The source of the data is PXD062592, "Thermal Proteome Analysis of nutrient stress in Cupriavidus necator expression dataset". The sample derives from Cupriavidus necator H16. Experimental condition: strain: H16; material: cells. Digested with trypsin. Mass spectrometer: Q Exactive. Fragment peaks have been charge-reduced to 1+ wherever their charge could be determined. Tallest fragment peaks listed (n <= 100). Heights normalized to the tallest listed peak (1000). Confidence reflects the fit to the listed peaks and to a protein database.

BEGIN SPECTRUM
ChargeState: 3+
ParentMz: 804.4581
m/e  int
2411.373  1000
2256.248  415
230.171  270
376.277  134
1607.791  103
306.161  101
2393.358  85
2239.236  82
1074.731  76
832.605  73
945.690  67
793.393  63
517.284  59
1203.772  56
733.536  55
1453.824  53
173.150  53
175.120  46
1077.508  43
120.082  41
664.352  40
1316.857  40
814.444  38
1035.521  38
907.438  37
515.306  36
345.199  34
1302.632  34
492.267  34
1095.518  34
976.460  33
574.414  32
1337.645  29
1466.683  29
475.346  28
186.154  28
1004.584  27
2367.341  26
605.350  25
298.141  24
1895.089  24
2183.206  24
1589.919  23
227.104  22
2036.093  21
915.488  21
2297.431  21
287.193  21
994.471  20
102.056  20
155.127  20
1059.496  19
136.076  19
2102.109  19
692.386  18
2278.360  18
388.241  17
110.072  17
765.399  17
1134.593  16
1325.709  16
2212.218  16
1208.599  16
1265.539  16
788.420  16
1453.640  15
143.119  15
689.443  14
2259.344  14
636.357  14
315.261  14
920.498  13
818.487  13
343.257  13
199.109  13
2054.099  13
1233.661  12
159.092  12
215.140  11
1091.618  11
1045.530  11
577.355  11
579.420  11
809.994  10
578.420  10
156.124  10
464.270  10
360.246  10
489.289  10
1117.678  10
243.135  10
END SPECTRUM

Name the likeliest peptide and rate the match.
[TMT6plex]-GTEFENSTLEEIVK[TMT6plex]K[TMT6plex]
Match confidence: near certain, 99%

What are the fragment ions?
[(2411.373, "precursor"), (230.171, "tag ion"), (376.277, "y(1)"), (1074.731, "y(5)"), (832.605, "y(3)"), (945.690, "y(4)"), (793.393, "b(5)"), (517.284, "b(3)"), (1203.772, "y(6)"), (733.536, "y(2)"), (1077.508, "b(8)-18"), (120.082, "imm. F"), (664.352, "b(4)"), (1316.857, "y(7)"), (907.438, "b(6)"), (1095.518, "b(8)"), (976.460, "b(7)-18"), (1337.645, "b(10)"), (1466.683, "b(11)"), (1895.089, "y(12)"), (2036.093, "b(14)"), (287.193, "b(1)"), (994.471, "b(7)"), (102.056, "imm. E"), (388.241, "b(2)"), (765.399, "a(5)"), (1208.599, "b(9)"), (636.357, "a(4)"), (809.994, "y(10)^2"), (360.246, "a(2)"), (489.289, "a(3)")]

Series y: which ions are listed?
y1, y2, y3, y4, y5, y6, y7, y10 and y12.

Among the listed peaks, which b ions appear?
b1, b2, b3, b4, b5, b6, b7, b8, b9, b10, b11 and b14.

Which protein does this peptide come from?
Superoxide dismutase (sodA, Q0KE13), residues 45 to 59.

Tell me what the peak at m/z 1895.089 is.
Ion: y(12). m/z: 1895.089. Corresponds to the last 12 residues (FENSTLEEIVKK), charge 1+.